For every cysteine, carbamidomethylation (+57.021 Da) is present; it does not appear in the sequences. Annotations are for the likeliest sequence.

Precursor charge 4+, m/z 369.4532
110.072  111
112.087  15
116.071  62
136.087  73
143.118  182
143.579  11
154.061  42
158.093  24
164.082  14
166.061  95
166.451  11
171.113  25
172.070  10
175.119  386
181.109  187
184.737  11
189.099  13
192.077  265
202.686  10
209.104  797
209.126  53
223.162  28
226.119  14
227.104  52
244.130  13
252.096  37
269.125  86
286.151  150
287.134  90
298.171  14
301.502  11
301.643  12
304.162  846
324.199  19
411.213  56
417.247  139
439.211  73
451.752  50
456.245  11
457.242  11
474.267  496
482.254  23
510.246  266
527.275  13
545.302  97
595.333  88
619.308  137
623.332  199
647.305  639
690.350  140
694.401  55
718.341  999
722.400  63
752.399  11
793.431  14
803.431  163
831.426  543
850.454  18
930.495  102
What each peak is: 175.119 y1 +R, 304.162 y2 +E, 417.247 y3 +I, 209.126 y3++, 474.267 y4 +G, 545.302 y5 +A, 209.104 b2 +AH, 510.246 b5 +PFG, 647.305 b6 +H, 718.341 b7 +A, 831.426 b8 +L, 930.495 b9 +V, 158.093 y1-NH3, 286.151 y2-H2O, 287.134 y2-NH3, 143.579 y2-H2O++, 457.242 y4-NH3, 181.109 a2, 482.254 a5, 619.308 a6, 690.350 a7, 803.431 a8, 143.118 internal-VA-CO, 171.113 internal-VA, 439.211 internal-HPFG, 623.332 internal-PFGHAL, 110.072 Imm-H, 112.087 Imm-R-NH3
Peptide call: AHPFGHALVAGIER
Chance of being right: 99%
Other contenders: none found
Modified residues: none; Calculated monoisotopic mass: 1473.7841 Da; Intensity explained: 84%; Source protein: 60S ribosomal protein L27 (BJF96_g5048, A0A2J8EWI2); Protein positions: 34-47; Measured neutral mass: 1473.784 Da; Residues the ladder does not order: A1-H2, P3-G5

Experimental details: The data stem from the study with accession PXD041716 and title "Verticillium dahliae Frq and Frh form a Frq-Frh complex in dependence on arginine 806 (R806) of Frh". The sample derives from Verticillium dahliae JR2. Conditions of this sample: strain: JR2; material: mycelium; medium: simulated xylem medium; time: 2 days; extract: GFP pull-down eluate. The protease used was trypsin. Measured on Q Exactive HF. Fragments with a clear isotope pattern were recalculated as singly charged ions.